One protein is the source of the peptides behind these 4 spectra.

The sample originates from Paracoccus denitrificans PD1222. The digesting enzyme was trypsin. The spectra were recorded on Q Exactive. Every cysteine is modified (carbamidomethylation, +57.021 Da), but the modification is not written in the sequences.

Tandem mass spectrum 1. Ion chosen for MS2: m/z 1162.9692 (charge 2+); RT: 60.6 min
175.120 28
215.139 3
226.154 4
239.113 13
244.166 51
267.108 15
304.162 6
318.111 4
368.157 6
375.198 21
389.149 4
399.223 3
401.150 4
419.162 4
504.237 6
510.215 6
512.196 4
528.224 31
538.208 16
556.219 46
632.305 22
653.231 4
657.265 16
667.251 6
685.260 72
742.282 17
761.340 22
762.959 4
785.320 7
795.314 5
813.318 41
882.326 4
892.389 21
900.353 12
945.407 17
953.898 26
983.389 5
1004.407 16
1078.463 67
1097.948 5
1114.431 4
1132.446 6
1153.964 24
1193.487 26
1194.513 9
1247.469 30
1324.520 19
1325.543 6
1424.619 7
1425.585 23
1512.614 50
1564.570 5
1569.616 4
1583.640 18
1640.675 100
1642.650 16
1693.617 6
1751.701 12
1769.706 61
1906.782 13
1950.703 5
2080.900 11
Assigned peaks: y1 +R = 175.120 | y2 +E = 304.162 | y3 +A = 375.198 | y4 +E = 504.237 | y5 +Q = 632.305 | y6 +E = 761.340 | y7 +M = 892.389 | y8 +W = 1078.463 | y9 +D = 1193.487 | y10 +M = 1324.520 | y11 +T = 1425.585 | y12 +S = 1512.614 | y13 +A = 1583.640 | y14 +G = 1640.675 | y15 +E = 1769.706 | y16 +H = 1906.782 | y16++ = 953.898 | y17++ +T = 1004.407 | b3 +MGE = 318.111 | b4 +T = 419.162 | b5 +H = 556.219 | b6 +E = 685.260 | b7 +G = 742.282 | b8 +A = 813.318 | b9 +S = 900.353 | b11 +TM = 1132.446 | b12 +D = 1247.469 | b14 +WM = 1564.570 | b15 +E = 1693.617 | b17 +QE = 1950.703 | y15-H2O = 1751.701 | b4-H2O = 401.150 | b5-H2O = 538.208 | b6-H2O = 667.251 | b8-H2O = 795.314 | b9-H2O = 882.326 | b10-H2O = 983.389 | b11-H2O = 1114.431 | a5 = 528.224 | a6 = 657.265 | a8 = 785.320 | precursor-H2O++ = 1153.964 | int. TH = 239.113 | int. HE = 267.108 | int. ETH = 368.157 | int. MEQ = 389.149
Interpretation: MGETHEGASTMDWMEQEAER
Conf.: 99%

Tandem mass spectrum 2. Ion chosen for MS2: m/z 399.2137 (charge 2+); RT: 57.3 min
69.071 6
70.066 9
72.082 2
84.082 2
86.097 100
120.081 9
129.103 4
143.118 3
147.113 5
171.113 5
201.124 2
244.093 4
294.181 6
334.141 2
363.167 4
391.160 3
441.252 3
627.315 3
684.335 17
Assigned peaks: y1 +K = 147.113 | y2 +F = 294.181 | y3 +F = 441.252 | y5 +AD = 627.315 | y6 +G = 684.335 | b2 +IG = 171.113 | y1-H2O = 129.103 | a2 = 143.118 | int. GAD = 244.093 | int. ADF = 334.141 | int. GADF = 391.160 | K-NH3 immonium = 84.082 | L/I immonium = 86.097 | F immonium = 120.081
Interpretation: IGADFFK
Conf.: 99%

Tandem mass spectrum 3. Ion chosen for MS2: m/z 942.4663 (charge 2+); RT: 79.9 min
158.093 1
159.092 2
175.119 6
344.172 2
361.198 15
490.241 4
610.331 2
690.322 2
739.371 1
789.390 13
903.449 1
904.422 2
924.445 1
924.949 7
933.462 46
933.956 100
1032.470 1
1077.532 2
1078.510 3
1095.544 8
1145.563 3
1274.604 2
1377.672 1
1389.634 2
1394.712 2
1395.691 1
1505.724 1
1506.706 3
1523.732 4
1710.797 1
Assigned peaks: y1 +R = 175.119 | y2 +W = 361.198 | y3 +E = 490.241 | y5 +AE = 690.322 | y6 +V = 789.390 | y7 +D = 904.422 | y8 +Q = 1032.470 | y9 +L = 1145.563 | y10 +E = 1274.604 | y11 +D = 1389.634 | b5 = 610.331 | b6 +E = 739.371 | b9 +LQD = 1095.544 | b13 = 1523.732 | y1-NH3 = 158.093 | y2-NH3 = 344.172 | b9-H2O = 1077.532 | b9-NH3 = 1078.510 | b12-NH3 = 1377.672 | b13-H2O = 1505.724 | b13-NH3 = 1506.706 | precursor-H2O++ = 933.462 | precursor-NH3++ = 933.956 | W immonium = 159.092
Interpretation: QPIRDELQDVAEEWR
Conf.: 99%

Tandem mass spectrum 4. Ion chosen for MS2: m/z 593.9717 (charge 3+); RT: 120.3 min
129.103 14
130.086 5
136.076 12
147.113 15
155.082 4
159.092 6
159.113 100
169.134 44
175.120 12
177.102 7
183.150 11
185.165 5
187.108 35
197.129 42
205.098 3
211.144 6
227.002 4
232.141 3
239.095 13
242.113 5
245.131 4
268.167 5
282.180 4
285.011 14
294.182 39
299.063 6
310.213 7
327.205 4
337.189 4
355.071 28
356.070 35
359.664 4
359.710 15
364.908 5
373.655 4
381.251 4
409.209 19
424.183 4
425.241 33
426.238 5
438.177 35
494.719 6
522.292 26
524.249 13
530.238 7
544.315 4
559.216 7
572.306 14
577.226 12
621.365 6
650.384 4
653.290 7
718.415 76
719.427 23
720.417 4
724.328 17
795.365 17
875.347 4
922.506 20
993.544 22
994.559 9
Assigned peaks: y1 +K = 147.113 | y2 +F = 294.182 | y3 +D = 409.209 | y4 +I = 522.292 | y5 +V = 621.365 | y6 +P = 718.415 | y6++ = 359.710 | y8 +GF = 922.506 | y9 +A = 993.544 | b2 +SV = 187.108 | b6 = 577.226 | y1-H2O = 129.103 | y1-NH3 = 130.086 | b6-H2O = 559.216 | a2 = 159.113 | int. GP = 155.082 | int. PV-CO = 169.134 | int. GF-CO = 177.102 | int. PL-CO = 183.150 | int. PV = 197.129 | int. GF = 205.098 | int. PL = 211.144 | int. SGP = 242.113 | int. FP = 245.131 | int. GPL = 268.167 | int. PLA = 282.180 | int. PVI = 310.213 | int. PVID = 425.241 | int. PVIDF = 572.306
Interpretation: SVMDSGPLAGFPVIDFK
Conf.: 99%

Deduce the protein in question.
Elongation factor G (fusA, A1B023).

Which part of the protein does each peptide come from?
MGETHEGASTMDWMEQEAER (40-59), IGADFFK (153-159), QPIRDELQDVAEEWR (211-225), SVMDSGPLAGFPVIDFK (563-579).

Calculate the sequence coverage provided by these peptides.
Coverage = 59/707 residues = 8%.